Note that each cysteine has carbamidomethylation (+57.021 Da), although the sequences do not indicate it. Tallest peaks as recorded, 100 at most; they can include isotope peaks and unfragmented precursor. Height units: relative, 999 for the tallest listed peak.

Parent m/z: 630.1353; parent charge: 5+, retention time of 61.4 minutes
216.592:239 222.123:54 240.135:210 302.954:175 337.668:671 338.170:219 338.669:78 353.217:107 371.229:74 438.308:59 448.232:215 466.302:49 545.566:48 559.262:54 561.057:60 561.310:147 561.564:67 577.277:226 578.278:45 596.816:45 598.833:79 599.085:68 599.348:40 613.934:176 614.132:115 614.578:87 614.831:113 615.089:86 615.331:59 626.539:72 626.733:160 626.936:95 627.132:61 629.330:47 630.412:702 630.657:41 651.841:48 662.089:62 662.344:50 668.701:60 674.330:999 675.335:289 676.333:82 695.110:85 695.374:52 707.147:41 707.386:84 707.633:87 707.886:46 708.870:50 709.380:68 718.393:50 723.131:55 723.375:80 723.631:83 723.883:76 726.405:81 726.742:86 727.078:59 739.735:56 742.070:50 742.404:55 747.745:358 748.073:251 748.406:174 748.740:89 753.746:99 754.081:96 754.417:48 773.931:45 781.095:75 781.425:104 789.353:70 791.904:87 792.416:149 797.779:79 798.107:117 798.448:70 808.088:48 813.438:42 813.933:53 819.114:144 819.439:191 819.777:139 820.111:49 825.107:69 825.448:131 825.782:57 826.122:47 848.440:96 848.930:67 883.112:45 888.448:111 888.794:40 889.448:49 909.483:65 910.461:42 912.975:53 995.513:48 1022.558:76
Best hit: EKLIQDHM[+15.9949]AKLQLNLRPVDVDPECLR
Certainty: 90%
PTMs: oxidation on M8
Molecular formula: C135H228N40O42S2
Theoretical neutral mass: 3145.6376 Da
Explained intensity: 42%
Protein match: Histone acetyltransferase KAT6A (KAT6A, Q92794)
Location: 750-775
Organism: Homo sapiens
Measured neutral mass: 3145.640 Da
Residues whose order the peaks leave open: E1-L3, Q5-Q12, N14-D19, C24-R26
Ions assigned:
ion	m/z
b2-H2O	240.135
y5²⁺	337.668
y5²⁺ 13C	338.170
y5²⁺ 13C2	338.669
b3-H2O	353.217
b3	371.229
y3	448.232
b4-H2O	466.302
y4-H2O	559.262
y4	577.277
y4 13C	578.278
b10-H2O²⁺	596.816
parent-H2O⁵⁺	626.539
parent-NH3⁵⁺	626.733
parent-NH3⁵⁺ 13C	626.936
parent-NH3⁵⁺ 13C2	627.132
y5	674.330
y5 13C	675.335
y5 13C2	676.333
b6-H2O	709.380
b19³⁺	753.746
b19³⁺ 13C	754.081
b19³⁺ 13C2	754.417
b13-H2O²⁺	773.931
y6	789.353
y13²⁺	791.904
b21³⁺	825.107
b21³⁺ 13C	825.448
b21³⁺ 13C2	825.782
b21³⁺ 13C3	826.122
y14²⁺	848.440
y22³⁺	888.448

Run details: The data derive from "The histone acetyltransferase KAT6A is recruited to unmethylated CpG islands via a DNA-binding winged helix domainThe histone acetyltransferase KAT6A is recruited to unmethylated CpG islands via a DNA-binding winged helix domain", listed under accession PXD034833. Sample organism: Homo sapiens. Conditions of this sample: strain: HEK293; material: cells; extract: FLAG immunoprecipitation. Proteolysis: trypsin. MS instrument: Q Exactive HF | fragmentation: HCD.